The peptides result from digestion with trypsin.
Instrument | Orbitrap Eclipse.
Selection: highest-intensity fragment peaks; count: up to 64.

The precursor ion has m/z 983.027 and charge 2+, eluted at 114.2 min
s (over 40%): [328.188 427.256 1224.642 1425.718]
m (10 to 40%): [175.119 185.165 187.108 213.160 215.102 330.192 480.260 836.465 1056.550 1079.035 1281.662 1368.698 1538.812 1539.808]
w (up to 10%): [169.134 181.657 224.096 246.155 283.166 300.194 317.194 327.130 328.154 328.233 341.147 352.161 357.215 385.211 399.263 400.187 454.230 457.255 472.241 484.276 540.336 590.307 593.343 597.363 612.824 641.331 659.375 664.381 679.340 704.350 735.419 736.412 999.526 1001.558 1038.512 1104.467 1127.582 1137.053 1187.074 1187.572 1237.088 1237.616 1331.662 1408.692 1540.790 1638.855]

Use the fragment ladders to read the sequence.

Converting the precursor at m/z 983.027 (2+) to neutral mass gives 1964.039 Da.

The y-ion series, read from the C-terminus, with a start of 19.018 (water plus a proton):
y1 175.119: +156.101 = R
y2 246.155: +71.036 = A
y3 317.194: +71.039 = A
y4 480.260: +163.066 = Y
y5 593.343: +113.083 = L/I
y6 664.381: +71.038 = A
y7 735.419: +71.038 = A
y8 836.465: +101.046 = T
y9 999.526: +163.061 = Y
y10 1056.550: +57.024 = G
y11 1127.582: +71.032 = A
y12 1224.642: +97.060 = P
y13 1281.662: +57.020 = G
y14 1368.698: +87.036 = S
y15 1425.718: +57.020 = G
y16 1538.812: +113.094 = L/I
Subtract the last y ion from the whole peptide (MH+): 426.23 = unidentified residues

b ladder (N-terminus first), start = proton (1.007):
b2 215.102: +214.095 = a gap, perhaps D + V
b3 328.188: +113.086 = L/I
b4 427.256: +99.068 = V
b5 540.336: +113.080 = L/I
b6 597.363: +57.027 = G

The steps fix <gap 214.095>LVLGSGPAGYTAALYAAR, where a mass stands for residues that they leave open. L is written for L/I.

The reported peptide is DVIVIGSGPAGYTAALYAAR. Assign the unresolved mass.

214.095: DV, 214.095 by calculation
Calculated mass 1964.037 Da; observed 1964.039 Da.

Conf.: 0.99
Peaks accounted for: y1 at 175.119 | y2 at 246.155 | y3 at 317.194 | y4 at 480.260 | y5 at 593.343 | y6 at 664.381 | y7 at 735.419 | y8 at 836.465 | y9 at 999.526 | y10 at 1056.550 | y11 at 1127.582 | y12 at 1224.642 | y12^2 at 612.824 | y13 at 1281.662 | y13^2 at 641.331 | y14 at 1368.698 | y15 at 1425.718 | y16 at 1538.812 | b2 at 215.102 | b3 at 328.188 | b4 at 427.256 | b5 at 540.336 | b6 at 597.363 | y15-NH3 at 1408.692 | y15-H2O^2 at 704.350 | a2 at 187.108 | a3 at 300.194 | a4 at 399.263 | internal VI-CO at 185.165 | internal VI at 213.160 | internal VIGS at 357.215 | y16 13C at 1539.808